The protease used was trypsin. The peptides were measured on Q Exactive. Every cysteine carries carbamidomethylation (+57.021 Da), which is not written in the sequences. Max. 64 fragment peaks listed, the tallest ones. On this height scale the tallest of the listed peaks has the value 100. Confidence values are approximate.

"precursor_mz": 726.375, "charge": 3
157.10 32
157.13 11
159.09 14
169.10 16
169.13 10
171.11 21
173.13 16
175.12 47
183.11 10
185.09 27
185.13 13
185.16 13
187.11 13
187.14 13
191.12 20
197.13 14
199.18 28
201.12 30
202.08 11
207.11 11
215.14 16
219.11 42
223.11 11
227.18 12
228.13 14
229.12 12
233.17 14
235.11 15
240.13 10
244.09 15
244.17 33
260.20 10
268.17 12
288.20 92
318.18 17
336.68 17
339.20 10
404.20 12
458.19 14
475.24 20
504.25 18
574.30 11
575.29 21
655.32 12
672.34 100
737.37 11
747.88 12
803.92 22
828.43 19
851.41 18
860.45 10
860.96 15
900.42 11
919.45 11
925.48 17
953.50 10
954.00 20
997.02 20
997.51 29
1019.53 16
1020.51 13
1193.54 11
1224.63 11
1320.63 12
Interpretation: SPSGEIILGGETQRFW[+15.9949]DLR [less likely]
Peak annotations:
a2: 157.10
imm. W: 159.09
y1: 175.12
b2: 185.09
LGG internal: 228.13
GGE internal: 244.09
y2: 288.20
b5: 458.19
y13^2+: 803.92
y16^2+: 953.50
y16^2+ isotope: 954.00
y17^2+: 997.02
y17^2+ isotope: 997.51